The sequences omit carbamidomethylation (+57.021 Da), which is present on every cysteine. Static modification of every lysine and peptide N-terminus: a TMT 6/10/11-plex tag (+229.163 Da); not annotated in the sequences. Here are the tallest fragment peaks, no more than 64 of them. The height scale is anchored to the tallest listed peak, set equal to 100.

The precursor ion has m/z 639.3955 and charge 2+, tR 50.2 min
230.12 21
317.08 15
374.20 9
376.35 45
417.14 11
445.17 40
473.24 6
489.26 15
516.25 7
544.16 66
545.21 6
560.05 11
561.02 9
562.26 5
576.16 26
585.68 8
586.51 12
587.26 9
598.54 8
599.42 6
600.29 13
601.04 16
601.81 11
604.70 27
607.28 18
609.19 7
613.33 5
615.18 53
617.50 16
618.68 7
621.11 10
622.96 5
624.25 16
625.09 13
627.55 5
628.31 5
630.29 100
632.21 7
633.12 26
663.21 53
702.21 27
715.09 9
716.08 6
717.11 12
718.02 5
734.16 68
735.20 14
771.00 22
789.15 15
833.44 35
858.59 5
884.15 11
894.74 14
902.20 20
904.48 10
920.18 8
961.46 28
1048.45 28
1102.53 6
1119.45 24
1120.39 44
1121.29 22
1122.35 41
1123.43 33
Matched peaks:
* 317.08 = b1
* 374.20 = b2
* 376.35 = y1
* 417.14 = a3 or y6^2
* 445.17 = b3
* 489.26 = y2
* 516.25 = a4
* 544.16 = b4
* 545.21 = b4 13C
* 576.16 = y3
* 615.18 = b5
* 630.29 = parent-H2O^2
* 663.21 = y4
* 702.21 = b6
* 734.16 = y5
* 735.20 = y5 13C
* 789.15 = b7
* 833.44 = y6
* 902.20 = b8
* 904.48 = y7
* 961.46 = y8
Rank 1: SGAVASSLK, probability 99%
Modified residues: only the fixed ones
Molecular formula: C50[13C]8H102N12[15N]2O17
Monoisotopic mass: 1276.7756 Da
Share of listed intensity explained: 53%
Bonds covered: 8 of 8
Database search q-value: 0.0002
Protein: Tetratricopeptide repeat protein 27 (Ttc27, Q8CD92)
Precursor neutral mass: 1276.776 Da

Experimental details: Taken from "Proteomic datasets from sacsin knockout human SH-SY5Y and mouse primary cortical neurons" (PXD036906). Material from Mus musculus was analysed. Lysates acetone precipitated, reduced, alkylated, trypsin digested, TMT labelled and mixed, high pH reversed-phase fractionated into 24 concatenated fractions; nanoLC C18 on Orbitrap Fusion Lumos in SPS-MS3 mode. Proteolysis: trypsin. How were the ions fragmented? By CID. Fragment masses are of low resolution, good to about 0.5 m/z.